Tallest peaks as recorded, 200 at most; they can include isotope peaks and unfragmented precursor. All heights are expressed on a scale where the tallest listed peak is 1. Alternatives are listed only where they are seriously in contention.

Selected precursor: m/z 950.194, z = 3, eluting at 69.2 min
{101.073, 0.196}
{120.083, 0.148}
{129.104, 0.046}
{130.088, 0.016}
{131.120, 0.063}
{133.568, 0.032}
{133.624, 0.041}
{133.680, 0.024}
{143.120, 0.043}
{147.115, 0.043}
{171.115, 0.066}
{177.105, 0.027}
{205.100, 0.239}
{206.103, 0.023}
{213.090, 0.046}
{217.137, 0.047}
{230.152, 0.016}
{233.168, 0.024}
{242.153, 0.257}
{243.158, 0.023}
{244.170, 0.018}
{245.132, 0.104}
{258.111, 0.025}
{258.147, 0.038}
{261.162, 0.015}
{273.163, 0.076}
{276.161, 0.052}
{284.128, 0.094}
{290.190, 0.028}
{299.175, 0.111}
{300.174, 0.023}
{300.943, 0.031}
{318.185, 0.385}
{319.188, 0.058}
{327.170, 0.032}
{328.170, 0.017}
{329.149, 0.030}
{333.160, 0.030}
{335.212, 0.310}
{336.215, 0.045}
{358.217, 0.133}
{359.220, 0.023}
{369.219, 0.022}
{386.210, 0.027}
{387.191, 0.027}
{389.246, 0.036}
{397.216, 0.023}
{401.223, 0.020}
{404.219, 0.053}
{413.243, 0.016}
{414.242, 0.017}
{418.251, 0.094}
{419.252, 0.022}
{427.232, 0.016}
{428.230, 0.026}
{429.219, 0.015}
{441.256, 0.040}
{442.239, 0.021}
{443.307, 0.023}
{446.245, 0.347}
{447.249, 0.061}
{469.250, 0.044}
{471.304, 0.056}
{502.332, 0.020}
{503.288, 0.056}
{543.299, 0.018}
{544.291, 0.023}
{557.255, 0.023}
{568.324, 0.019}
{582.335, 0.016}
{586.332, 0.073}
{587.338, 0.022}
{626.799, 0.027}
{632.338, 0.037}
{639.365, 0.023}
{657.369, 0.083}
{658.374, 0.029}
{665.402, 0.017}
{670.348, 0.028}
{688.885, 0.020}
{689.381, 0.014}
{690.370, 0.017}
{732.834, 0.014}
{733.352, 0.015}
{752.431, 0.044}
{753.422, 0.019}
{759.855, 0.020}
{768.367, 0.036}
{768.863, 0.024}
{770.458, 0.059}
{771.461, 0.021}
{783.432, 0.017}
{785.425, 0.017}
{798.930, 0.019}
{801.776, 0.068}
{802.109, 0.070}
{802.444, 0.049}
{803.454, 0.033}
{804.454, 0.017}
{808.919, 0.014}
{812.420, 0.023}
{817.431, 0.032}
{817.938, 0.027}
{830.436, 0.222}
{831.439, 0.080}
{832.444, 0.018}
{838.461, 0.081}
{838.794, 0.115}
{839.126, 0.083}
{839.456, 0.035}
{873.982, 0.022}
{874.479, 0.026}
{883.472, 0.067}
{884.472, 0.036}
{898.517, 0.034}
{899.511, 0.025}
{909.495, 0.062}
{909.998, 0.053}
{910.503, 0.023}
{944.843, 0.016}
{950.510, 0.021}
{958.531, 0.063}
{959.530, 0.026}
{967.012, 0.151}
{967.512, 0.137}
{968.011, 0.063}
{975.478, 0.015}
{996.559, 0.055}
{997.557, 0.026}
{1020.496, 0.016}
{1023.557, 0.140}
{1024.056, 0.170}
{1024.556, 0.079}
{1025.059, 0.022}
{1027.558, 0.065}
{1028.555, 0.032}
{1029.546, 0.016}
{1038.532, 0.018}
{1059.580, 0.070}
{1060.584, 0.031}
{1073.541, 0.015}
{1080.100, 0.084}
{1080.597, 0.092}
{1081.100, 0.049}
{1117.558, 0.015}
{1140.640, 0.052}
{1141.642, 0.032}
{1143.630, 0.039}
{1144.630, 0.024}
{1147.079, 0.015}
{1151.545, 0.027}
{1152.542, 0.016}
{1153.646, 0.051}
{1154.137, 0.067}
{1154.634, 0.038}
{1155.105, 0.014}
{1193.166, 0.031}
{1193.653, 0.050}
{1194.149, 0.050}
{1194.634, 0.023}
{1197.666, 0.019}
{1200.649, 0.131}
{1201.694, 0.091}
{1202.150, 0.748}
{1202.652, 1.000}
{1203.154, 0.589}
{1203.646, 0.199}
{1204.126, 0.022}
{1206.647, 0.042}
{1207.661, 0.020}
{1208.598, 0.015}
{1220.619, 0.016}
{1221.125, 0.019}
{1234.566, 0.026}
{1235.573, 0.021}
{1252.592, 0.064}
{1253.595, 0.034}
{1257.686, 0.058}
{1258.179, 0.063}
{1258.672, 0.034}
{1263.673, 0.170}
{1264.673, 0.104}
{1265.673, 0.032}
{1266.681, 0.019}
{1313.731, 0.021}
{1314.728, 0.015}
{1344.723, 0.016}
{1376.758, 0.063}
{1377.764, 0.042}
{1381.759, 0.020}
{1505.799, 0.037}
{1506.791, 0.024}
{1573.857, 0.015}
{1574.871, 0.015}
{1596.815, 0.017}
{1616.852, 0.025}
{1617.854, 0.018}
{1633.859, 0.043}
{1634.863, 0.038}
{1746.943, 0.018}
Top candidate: FGLQPFLIDAIQEIGFTKPTEVQEK (secure)
Modified residues: none; Formula: C133H206N30O39; Share of listed intensity explained: 70%; Bonds covered: 21 of 24; Protein's organism: Carnobacterium maltaromaticum; Neutral mass: 2847.560 Da; Order not shown by the fragments: F1-G2, P19-E21
Peak annotations: 101.073 is Q immonium; 120.083 is F immonium; 129.104 is y_1-H2O; 130.088 is y_1-NH3; 143.120 is internal GL-CO; 147.115 is y_1; 171.115 is internal GL; 177.105 is a_2; 205.100 is b_2; 206.103 is b_2 iso1; 217.137 is internal PF-CO; 230.152 is internal TK; 233.168 is internal FL-CO; 242.153 is internal LQ; 243.158 is internal LQ iso1; 245.132 is internal PF; 258.111 is internal QE; 258.147 is y_2-H2O; 261.162 is internal FL; 276.161 is y_2; 290.190 is a_3; 299.175 is internal GLQ; 300.174 is b_3-H2O; 318.185 is b_3; 319.188 is b_3 iso1; 358.217 is internal PFL; 359.220 is internal PFL iso1; 386.210 is y_3-H2O; 387.191 is y_3-NH3; 404.219 is y_3; 413.243 is internal LIDA; 418.251 is a_4; 419.252 is a_4 iso1; 428.230 is b_4-H2O; 429.219 is b_4-NH3; 442.239 is internal AIQE; 446.245 is b_4; 447.249 is b_4 iso1; 471.304 is internal PFLI; 503.288 is y_4; 543.299 is b_5; 586.332 is internal PFLID; 587.338 is internal PFLID iso1; 632.338 is y_11++; 657.369 is internal PFLIDA; 658.374 is internal PFLIDA iso1; 688.885 is y_12++; 689.381 is y_12++ iso1; 690.370 is b_6; 808.919 is y_14-NH3++; 812.420 is y_7-H2O; 817.431 is y_14++; 817.938 is y_14++ iso1; 830.436 is y_7; 831.439 is y_7 iso1; 832.444 is y_7 iso2; 873.982 is y_15++; 874.479 is y_15++ iso1; 909.495 is y_16++; 909.998 is y_16++ iso1; 910.503 is y_16++ iso2; 958.531 is y_8; 959.530 is y_8 iso1; 967.012 is y_17++; 967.512 is y_17++ iso1; 968.011 is y_17++ iso2; 1023.557 is y_18++; 1024.056 is y_18++ iso1; 1024.556 is y_18++ iso2; 1025.059 is y_18++ iso3; 1059.580 is y_9; 1060.584 is y_9 iso1; 1080.100 is y_19++; 1080.597 is y_19++ iso1; 1081.100 is y_19++ iso2; 1193.653 is y_21-NH3++; 1194.149 is y_21-NH3++ iso1; 1202.150 is y_21++; 1202.652 is y_21++ iso1; 1203.154 is y_21++ iso2; 1203.646 is y_21++ iso3; 1206.647 is y_10; 1207.661 is y_10 iso1; 1257.686 is y_22-NH3++; 1258.179 is y_22-NH3++ iso1; 1258.672 is y_22-NH3++ iso2; 1263.673 is y_11; 1264.673 is y_11 iso1; 1265.673 is y_11 iso2; 1266.681 is y_11 iso3; 1313.731 is y_23-H2O++; 1376.758 is y_12; 1377.764 is y_12 iso1; 1505.799 is y_13; 1506.791 is y_13 iso1; 1633.859 is y_14; 1634.863 is y_14 iso1; 1746.943 is y_15

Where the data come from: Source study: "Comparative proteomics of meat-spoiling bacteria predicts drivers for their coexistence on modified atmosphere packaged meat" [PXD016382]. Sample conditions: material: bacterial cells; medium: meat simulation medium; time: exponential growth phase. The peptides result from digestion with trypsin. Measured on Q Exactive HF-X (HCD).